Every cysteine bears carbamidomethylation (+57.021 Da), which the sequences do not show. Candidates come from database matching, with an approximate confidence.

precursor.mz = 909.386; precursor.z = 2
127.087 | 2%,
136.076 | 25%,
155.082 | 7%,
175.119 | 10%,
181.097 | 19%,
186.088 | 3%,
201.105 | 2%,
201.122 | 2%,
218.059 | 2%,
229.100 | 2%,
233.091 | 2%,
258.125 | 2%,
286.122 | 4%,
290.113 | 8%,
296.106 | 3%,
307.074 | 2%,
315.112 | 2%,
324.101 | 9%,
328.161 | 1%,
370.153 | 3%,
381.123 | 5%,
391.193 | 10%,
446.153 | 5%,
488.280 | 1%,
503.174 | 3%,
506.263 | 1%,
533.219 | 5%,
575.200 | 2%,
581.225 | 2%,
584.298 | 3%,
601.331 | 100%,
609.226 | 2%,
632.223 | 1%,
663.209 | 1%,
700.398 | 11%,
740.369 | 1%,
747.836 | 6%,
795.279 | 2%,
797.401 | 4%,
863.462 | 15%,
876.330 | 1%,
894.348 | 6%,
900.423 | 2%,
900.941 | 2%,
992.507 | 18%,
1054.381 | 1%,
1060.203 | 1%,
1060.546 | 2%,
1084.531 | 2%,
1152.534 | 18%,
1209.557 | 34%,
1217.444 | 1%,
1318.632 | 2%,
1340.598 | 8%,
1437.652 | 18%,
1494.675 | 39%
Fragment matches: int. GP-CO at 127.087, immonium Y at 136.076, int. GP at 155.082, y1 at 175.119, int. PM-CO at 201.105, int. LS at 201.122, int. CG at 218.059, int. PM at 229.100, int. GPM at 286.122, a2 at 296.106, int. CGP at 315.112, b2 at 324.101, b3 at 381.123, y3 at 391.193, int. CGPM at 446.153, int. PMGCE at 575.200, y5-NH3 at 584.298, y5 at 601.331, y6 at 700.398, y13^2 at 747.836, y7 at 863.462, y8 at 992.507, y9 at 1152.534, y10 at 1209.557, b10 at 1217.444, y11 at 1340.598, y12 at 1437.652, y13 at 1494.675
Call: YCGPMGCEYVPLSER 99%
PTMs: only the fixed ones
Monoisotopic mass: 1816.7583 Da
Cleavages seen: 11 of 14
Protein match: Citrate synthase (gltA, A0A060HJQ2)
Species: Nitrososphaera viennensis
Precursor neutral mass: 1816.757 Da
Order not fixed by the main ion series: Y1-C2, P11-L12, S13-E14

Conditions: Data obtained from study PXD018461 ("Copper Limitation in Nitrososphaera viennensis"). Sample species: Nitrososphaera viennensis EN76. Sample details: strain: EN76; material: cells; treatment: copper limitation (TETA chelator); time: 13 days; extract: TRIzol protein extract. Peptides were produced with trypsin as the protease. Mass spectrometer: Q Exactive Plus. These are deconvoluted peaks, so an ion of higher charge, the precursor included, can appear at its 1+ m/z.